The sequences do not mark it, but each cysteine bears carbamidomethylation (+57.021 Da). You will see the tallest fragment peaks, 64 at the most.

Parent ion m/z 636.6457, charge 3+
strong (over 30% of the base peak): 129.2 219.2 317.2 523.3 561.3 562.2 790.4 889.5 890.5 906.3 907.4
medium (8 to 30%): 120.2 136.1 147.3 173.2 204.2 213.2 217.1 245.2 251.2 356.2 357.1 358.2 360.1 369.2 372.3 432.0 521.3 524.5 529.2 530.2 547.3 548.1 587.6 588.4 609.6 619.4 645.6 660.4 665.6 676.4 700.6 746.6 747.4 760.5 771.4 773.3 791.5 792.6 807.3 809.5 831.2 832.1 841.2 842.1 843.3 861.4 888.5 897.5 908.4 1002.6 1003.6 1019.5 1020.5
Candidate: MKECEEVIVNDPFLGK
Assignment confidence: 99%
Modified residues: only the fixed ones | Formula: C83H134N20O27S2 | Theoretical neutral mass: 1906.9169 Da | Share of listed intensity explained: 40% | Backbone bonds with an ion: 10 of 15 | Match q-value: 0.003 | Protein: Eukaryotic translation initiation factor 3 subunit E (TIF3E1, Q9C5Z3) | Location: 310-325 | Organism: Arabidopsis thaliana | Neutral mass: 1906.915 Da
Fragment ions: 147.3 -> y_1 | 204.2 -> y_2 | 317.2 -> y_3 | 561.3 -> y_5 | 676.4 -> y_6 | 790.4 -> y_7 | 889.5 -> y_8 | 1002.6 -> y_9 | 760.5 -> y_13(2+) | 807.3 -> b_6 | 906.3 -> b_7 | 1019.5 -> b_8 | 129.2 -> y_1-H2O | 562.2 -> y_5 iso1 | 791.5 -> y_7 iso1 | 907.4 -> b_7 iso1 | 1020.5 -> b_8 iso1

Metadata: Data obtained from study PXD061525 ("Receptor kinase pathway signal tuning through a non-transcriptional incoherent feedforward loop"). Species of origin: Arabidopsis thaliana. The study asks how CLE45 peptide signalling through the receptor kinase BAM3 regulates its downstream effector MAKR5 in Arabidopsis vascular development. MAKR5-GFP was immunoprecipitated from wild-type or bam3-2 backgrounds after mock or CLE45 treatment in three experiments (roots, seedlings, VISUAL-assay cotyledons). Interactors and MAKR5 phosphorylation were analysed by LC-MS/MS. Sample details: treatment: CLE45 peptide; material: seedlings; dose: 20 nM; time: 2 h treatment; extract: anti-GFP immunoprecipitate, MAKR5 gel band 60-100 kDa. The sample was digested using trypsin. The mass spectrometer used for acquisition was Orbitrap Fusion. Expect fragment mass errors of up to 0.5 m/z.